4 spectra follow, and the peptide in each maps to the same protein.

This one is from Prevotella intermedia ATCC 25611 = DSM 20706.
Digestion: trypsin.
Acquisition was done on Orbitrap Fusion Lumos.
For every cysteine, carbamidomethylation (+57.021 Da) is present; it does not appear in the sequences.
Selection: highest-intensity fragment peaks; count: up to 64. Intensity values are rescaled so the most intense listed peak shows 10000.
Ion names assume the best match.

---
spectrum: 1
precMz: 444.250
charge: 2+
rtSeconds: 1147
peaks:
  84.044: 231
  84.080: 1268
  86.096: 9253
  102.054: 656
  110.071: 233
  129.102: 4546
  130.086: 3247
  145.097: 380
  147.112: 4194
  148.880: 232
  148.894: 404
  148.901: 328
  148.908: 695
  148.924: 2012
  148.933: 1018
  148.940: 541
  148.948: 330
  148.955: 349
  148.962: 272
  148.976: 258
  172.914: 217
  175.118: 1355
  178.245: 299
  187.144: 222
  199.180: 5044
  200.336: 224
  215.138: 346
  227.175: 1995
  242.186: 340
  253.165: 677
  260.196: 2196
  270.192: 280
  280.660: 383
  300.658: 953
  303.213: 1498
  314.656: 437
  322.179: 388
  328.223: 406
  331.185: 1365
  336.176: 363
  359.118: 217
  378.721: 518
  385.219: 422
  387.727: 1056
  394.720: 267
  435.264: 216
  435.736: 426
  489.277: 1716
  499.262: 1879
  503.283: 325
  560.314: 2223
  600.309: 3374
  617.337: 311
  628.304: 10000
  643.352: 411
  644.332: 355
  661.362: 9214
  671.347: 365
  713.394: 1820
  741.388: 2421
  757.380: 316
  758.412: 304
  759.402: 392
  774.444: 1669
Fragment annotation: 147.11 = y1, 260.20 = y2, 503.28 = y4, 270.19 = b2, 385.22 = b3, 499.26 = b4, 628.30 = b5, 314.66 = b5²⁺, 741.39 = b6, 129.10 = y1-H2O, 130.09 = y1-NH3, 242.19 = y2-H2O, 757.38 = y6-NH3, 253.17 = b2-NH3, 600.31 = a5, 713.39 = a6, 435.74 = precursor-NH3²⁺, 359.12 = int. DNE, 84.04 = immonium E-H2O, 84.08 = immonium K-NH3, 86.10 = immonium L/I, 102.05 = immonium E
Proposed peptides:
* IRDNELK [95%]
Apparently also in the isolation window: ILTAGEKR [z=2] - 175.12 = y1, 227.18 = b2, 303.21 = y2, 328.22 = b3, 489.28 = y4, 560.31 = y5, 661.36 = y6, 774.44 = y7

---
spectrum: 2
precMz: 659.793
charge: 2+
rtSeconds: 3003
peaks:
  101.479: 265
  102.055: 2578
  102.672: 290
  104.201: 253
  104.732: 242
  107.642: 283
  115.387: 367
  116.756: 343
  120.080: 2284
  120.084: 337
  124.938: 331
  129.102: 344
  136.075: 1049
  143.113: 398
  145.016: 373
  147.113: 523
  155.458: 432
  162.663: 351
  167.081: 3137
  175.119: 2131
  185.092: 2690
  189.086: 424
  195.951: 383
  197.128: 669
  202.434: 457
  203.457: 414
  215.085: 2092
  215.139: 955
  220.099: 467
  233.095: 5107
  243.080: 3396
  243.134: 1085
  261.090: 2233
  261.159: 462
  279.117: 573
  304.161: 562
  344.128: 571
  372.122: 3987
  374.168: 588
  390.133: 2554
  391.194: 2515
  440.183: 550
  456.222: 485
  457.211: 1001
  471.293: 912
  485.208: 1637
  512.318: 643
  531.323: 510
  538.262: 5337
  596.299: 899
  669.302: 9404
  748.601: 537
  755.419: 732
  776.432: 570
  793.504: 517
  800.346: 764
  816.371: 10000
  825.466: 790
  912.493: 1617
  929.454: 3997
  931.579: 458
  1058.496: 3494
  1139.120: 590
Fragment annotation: 175.12 = y1, 304.16 = y2, 391.19 = y3, 538.26 = y4, 669.30 = y5, 816.37 = y6, 929.45 = y7, 1058.50 = y8, 261.09 = b2, 390.13 = b3, 374.17 = y3-NH3, 456.22 = y7-H2O²⁺, 243.08 = b2-H2O, 372.12 = b3-H2O, 485.21 = b4-H2O, 102.06 = a1, 233.10 = a2, 215.14 = int. EL-CO, 243.13 = int. EL, 261.16 = int. LF, 279.12 = int. FM, 120.08 = immonium F
Proposed peptides:
* EMELFMFSER [99%]

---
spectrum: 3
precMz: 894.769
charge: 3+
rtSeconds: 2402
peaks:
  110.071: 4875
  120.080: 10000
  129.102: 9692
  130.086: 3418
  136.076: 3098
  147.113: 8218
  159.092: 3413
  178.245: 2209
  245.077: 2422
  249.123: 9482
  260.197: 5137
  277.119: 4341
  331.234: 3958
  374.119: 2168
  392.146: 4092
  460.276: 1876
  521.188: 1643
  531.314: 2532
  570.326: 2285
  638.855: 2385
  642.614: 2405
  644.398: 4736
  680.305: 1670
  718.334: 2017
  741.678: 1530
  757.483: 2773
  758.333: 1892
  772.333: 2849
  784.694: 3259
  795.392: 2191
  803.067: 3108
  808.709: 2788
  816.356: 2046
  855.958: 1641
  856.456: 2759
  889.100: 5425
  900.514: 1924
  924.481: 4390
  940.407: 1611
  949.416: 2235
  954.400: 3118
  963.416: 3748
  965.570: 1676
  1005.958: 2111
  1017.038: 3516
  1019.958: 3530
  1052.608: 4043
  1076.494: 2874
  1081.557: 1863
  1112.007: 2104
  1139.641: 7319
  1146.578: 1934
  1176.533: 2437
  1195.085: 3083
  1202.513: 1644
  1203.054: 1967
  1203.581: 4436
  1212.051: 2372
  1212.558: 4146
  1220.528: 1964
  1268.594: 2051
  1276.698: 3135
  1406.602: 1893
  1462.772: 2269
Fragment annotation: 147.11 = y1, 260.20 = y2, 331.23 = y3, 460.28 = y4, 531.31 = y5, 644.40 = y6, 757.48 = y7, 965.57 = y9, 1052.61 = y10, 1139.64 = y11, 570.33 = y11²⁺, 1276.70 = y12, 638.86 = y12²⁺, 1462.77 = y13, 855.96 = y15²⁺, 924.48 = y16²⁺, 1017.04 = y18²⁺, 1081.56 = y19²⁺, 1203.58 = y21²⁺, 277.12 = b2, 392.15 = b3, 521.19 = b4, 1220.53 = b10, 1406.60 = b11, 772.33 = b12²⁺, 963.42 = b16²⁺, 1019.96 = b17²⁺, 1076.49 = b18²⁺, 1112.01 = b19²⁺, 1176.53 = b20²⁺, 1212.05 = b21²⁺, 1268.59 = b22²⁺, 129.10 = y1-H2O, 130.09 = y1-NH3, 1195.09 = y21-NH3²⁺, 954.40 = b8-H2O, 1202.51 = b10-H2O, 1203.05 = b21-H2O²⁺, 249.12 = a2, 889.10 = precursor-NH3³⁺, 245.08 = int. ED, 374.12 = int. EDE, 110.07 = immonium H, 120.08 = immonium F, 159.09 = immonium W, 856.46 = y15²⁺+i, 1212.56 = b21²⁺+i
Proposed peptides:
* FEDEEGKHTFWHSSAHLLAEALK [99%]

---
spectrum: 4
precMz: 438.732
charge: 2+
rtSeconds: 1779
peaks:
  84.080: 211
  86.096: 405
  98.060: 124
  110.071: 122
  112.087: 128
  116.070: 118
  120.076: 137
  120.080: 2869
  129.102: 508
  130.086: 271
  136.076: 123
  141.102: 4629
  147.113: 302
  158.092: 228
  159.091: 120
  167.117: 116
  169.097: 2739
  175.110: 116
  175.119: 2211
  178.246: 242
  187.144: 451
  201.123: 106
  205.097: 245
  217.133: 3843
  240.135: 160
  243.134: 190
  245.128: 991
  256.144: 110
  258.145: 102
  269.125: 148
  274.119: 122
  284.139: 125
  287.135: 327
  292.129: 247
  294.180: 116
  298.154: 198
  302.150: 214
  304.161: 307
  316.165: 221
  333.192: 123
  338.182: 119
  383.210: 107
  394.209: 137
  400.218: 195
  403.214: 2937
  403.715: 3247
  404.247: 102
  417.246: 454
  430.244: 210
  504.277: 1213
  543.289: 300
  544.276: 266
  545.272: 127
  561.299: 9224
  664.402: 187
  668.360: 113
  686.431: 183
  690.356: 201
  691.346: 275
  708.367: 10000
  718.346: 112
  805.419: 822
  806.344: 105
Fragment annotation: 175.12 = y1, 304.16 = y2, 417.25 = y3, 504.28 = y4, 561.30 = y5, 708.37 = y6, 805.42 = y7, 403.21 = y7²⁺, 169.10 = b2, 316.17 = b3, 158.09 = y1-NH3, 287.14 = y2-NH3, 400.22 = y3-NH3, 543.29 = y5-H2O, 544.28 = y5-NH3, 690.36 = y6-H2O, 691.35 = y6-NH3, 394.21 = y7-H2O²⁺, 298.15 = b3-H2O, 141.10 = a2, 201.12 = int. SL, 205.10 = int. FG, 217.13 = int. PF-CO, 240.14 = int. GSL-H2O, 243.13 = int. LE, 245.13 = int. PF, 258.15 = int. GSL, 274.12 = int. FGS-H2O, 292.13 = int. FGS, 302.15 = int. PFG, 86.10 = immonium L/I, 112.09 = immonium R-NH3, 120.08 = immonium F
Proposed peptides:
* APFGSLER [99%]

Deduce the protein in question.
Threonine--tRNA ligase (thrS, A0A0S3UHV0).

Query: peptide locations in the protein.
FEDEEGKHTFWHSSAHLLAEALK (62-84), EMELFMFSER (251-260), APFGSLER (522-529), IRDNELK (591-597).

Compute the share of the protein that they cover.
Out of 649 residues, 48; that is 7%.